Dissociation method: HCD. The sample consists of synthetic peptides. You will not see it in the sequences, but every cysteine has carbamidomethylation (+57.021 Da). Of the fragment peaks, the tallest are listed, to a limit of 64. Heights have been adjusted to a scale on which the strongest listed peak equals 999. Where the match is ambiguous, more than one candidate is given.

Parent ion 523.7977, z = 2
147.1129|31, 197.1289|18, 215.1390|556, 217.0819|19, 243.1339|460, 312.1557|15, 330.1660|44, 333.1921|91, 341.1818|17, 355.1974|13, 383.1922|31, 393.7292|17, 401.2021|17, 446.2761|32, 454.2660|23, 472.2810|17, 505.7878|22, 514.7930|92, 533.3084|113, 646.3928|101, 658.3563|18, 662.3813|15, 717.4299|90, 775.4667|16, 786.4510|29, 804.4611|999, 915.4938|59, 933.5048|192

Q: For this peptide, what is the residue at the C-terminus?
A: It is lysine (K).

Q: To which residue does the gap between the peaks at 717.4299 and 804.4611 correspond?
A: Observed difference: 87.0312. Matching residue: serine (S). Residue mass: 87.0320.

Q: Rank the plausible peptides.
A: LESALSLWK - secure, 99%

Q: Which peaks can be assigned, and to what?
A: 147.1129 (y1) | 215.1390 (a2) | 217.0819 (ES internal) | 243.1339 (b2) | 312.1557 (b3-H2O) | 330.1660 (b3) | 333.1921 (y2) | 383.1922 (b4-H2O) | 393.7292 (y7-H2O²⁺) | 401.2021 (b4) | 446.2761 (y3) | 514.7930 (p-H2O²⁺) | 533.3084 (y4) | 646.3928 (y5) | 717.4299 (y6) | 786.4510 (y7-H2O) | 804.4611 (y7) | 915.4938 (y8-H2O) | 933.5048 (y8)

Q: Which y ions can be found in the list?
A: y1, y2, y3, y4, y5, y6, y7 and y8.